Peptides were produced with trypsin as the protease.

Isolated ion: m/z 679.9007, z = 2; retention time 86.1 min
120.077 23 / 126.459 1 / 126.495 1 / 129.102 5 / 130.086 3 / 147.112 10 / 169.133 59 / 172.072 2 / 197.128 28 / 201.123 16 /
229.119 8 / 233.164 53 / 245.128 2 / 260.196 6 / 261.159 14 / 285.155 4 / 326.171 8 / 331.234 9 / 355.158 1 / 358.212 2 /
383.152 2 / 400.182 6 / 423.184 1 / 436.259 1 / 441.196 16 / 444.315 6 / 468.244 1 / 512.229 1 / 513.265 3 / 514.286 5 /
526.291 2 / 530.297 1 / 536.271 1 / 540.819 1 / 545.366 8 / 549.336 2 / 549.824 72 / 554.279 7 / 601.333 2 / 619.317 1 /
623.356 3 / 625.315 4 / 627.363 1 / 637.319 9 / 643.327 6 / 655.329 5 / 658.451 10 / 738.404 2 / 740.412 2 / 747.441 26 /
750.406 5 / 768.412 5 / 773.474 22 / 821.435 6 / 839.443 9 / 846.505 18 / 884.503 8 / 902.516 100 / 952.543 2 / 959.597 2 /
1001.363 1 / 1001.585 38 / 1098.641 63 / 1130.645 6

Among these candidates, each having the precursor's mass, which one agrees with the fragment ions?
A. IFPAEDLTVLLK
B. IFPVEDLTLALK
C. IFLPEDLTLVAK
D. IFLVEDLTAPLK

Best fit: B

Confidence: 99%
Explained peaks:
- 129.102: y1-H2O
- 130.086: y1-NH3
- 147.112: y1
- 169.133: int PV-CO
- 197.128: int PV
- 233.164: a2
- 245.128: int FP
- 260.196: y2
- 261.159: b2
- 326.171: int PVE
- 331.234: y3
- 358.212: b3
- 441.196: int PVED
- 444.315: y4
- 540.819: y10-H2O 2+
- 545.366: y5
- 549.824: y10 2+
- 554.279: int PVEDL
- 623.356: y11 2+
- 655.329: int PVEDLT
- 658.451: y6
- 773.474: y7
- 884.503: y8-H2O
- 902.516: y8
- 1001.585: y9
- 1098.641: y10
Further peaks fit a co-eluting peptide: DIGNIVPTLFAAK, 2+, precursor 679.89. Ions: b2 229.119, b4 400.182, b5 513.265, y5 549.336, y7 747.441, y8 846.505, y9 959.597